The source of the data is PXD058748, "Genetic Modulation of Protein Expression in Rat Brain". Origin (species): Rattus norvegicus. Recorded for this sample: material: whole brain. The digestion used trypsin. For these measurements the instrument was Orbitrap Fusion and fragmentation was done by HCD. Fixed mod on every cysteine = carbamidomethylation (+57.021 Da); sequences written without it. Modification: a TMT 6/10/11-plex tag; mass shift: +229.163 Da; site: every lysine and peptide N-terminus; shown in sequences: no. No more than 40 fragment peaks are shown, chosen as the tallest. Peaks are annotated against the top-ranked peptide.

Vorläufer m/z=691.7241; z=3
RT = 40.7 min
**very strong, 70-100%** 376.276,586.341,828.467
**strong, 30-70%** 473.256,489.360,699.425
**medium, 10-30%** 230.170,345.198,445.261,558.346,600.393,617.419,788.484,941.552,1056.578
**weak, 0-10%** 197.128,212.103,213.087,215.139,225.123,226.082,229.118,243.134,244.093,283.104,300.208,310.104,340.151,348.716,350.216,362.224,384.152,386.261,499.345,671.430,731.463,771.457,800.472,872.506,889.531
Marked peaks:
- y1, 376.276
- y2, 489.360
- y3, 617.419
- y4, 731.463
- y5, 788.484
- y6, 889.531
- b1, 345.198
- b2, 473.256
- b3, 586.341
- b4, 699.425
- b5, 828.467
- b6, 941.552
- b7, 1056.578
- y3-NH3, 600.393
- y5-NH3, 771.457
- y6-NH3, 872.506
- a3, 558.346
- a4, 671.430
- a5, 800.472
- internal-IE-CO, 215.139
- internal-IE-H2O, 225.123
- internal-LD, 229.118
- internal-IE, 243.134
- internal-DQ, 244.093
- intact tag, 230.170
Proposed sequence: DQIIELDQTGNQLK
Estimated probability: 0.99
Modifications: only the fixed ones | Molecular formula: C84[13C]8H155N21[15N]2O30 | Theoretical neutral mass: 2072.1519 Da | Bonds covered: 13 of 13 | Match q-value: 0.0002 | Protein: Microtubule-actin cross-linking factor 1 (Macf1, D3ZHV2) | Protein positions: 4539-4552 | Precursor neutral mass: 2072.150 Da | Order taken from the database: none